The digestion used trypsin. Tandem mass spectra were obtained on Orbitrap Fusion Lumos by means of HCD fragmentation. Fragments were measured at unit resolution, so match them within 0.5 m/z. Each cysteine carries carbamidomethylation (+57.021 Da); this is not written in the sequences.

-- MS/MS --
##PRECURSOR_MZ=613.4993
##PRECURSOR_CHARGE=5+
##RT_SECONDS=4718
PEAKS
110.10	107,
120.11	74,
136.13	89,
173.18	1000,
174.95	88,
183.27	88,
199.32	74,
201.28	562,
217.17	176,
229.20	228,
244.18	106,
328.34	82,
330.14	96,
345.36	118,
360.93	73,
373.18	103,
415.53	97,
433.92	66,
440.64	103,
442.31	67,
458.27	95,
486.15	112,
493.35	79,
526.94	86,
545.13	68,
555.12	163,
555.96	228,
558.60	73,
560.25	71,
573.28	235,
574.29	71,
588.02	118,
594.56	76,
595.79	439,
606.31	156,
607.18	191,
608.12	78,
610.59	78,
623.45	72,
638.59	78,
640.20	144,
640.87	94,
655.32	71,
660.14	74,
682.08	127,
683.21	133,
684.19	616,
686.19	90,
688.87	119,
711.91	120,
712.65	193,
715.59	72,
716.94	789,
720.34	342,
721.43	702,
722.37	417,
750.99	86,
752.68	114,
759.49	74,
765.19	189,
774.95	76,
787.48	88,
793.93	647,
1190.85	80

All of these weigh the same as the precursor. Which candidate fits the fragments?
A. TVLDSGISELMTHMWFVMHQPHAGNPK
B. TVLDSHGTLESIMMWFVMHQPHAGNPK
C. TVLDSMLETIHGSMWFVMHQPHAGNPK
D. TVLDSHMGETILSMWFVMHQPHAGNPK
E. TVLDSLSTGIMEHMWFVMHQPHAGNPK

The answer is A. Matching b and y ions: 20 for A, 15 for B, 14 for C, 14 for D and 15 for E.

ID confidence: 99%
Ions assigned:
y2 244.18
y5 486.15
y6 623.45
y7 720.34
y7^2+ 360.93
y9^2+ 493.35
y12^2+ 682.08
y13^2+ 774.95
y16^3+ 640.20
y18^3+ 721.43
b2 201.28
b6 573.28
b7 686.19
a2 173.18
y6-17 or y15^3+ 606.31
Imm-H 110.10
Imm-F 120.11
b6 isotope 574.29